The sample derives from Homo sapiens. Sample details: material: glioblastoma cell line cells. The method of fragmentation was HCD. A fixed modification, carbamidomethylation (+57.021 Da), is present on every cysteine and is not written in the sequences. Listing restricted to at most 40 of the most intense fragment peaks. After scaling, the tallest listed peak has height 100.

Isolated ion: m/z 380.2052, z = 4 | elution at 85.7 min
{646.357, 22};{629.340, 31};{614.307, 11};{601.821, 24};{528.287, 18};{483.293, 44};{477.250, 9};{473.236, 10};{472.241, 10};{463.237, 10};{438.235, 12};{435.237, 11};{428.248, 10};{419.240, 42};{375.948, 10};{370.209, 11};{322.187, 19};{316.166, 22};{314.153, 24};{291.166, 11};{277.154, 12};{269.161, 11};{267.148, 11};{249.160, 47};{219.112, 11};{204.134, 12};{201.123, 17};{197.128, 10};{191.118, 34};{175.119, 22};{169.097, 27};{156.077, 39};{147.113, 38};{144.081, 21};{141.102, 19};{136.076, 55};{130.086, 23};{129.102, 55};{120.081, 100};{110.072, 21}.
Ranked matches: {"PAFFAEKLHQAMK": "99%"}
Modified residues: none; Calculated monoisotopic mass: 1516.7861 Da; Mass error: +3.7 ppm; Explained intensity: 43%; Backbone bonds with an ion: 7 of 12; Protein match: Annexin A1 (ANXA1, P04083); Position in protein: 275-287; Species: Homo sapiens
Labelled peaks:
{646.357, 22} <n/a>;{629.340, 31} <n/a>;{614.307, 11} <y5+>;{601.821, 24} <y10++>;{528.287, 18} <y9++>;{483.293, 44} <n/a>;{477.250, 9} <y4+>;{473.236, 10} <n/a>;{472.241, 10} <n/a>;{463.237, 10} <b4+>;{438.235, 12} <n/a>;{435.237, 11} <a4+>;{428.248, 10} <y7++>;{419.240, 42} <n/a>;{375.948, 10} <parent-NH3++++>;{370.209, 11} <n/a>;{322.187, 19} <n/a>;{316.166, 22} <b3+>;{314.153, 24} <n/a>;{291.166, 11} <n/a>;{277.154, 12} <n/a>;{269.161, 11} <n/a>;{267.148, 11} <n/a>;{249.160, 47} <n/a>;{219.112, 11} <n/a>;{204.134, 12} <n/a>;{201.123, 17} <n/a>;{197.128, 10} <n/a>;{191.118, 34} <n/a>;{175.119, 22} <n/a>;{169.097, 27} <b2+>;{156.077, 39} <n/a>;{147.113, 38} <y1+>;{144.081, 21} <n/a>;{141.102, 19} <a2+>;{136.076, 55} <n/a>;{130.086, 23} <y1-NH3+>;{129.102, 55} <y1-H2O+>;{120.081, 100} <Imm-F>;{110.072, 21} <Imm-H>.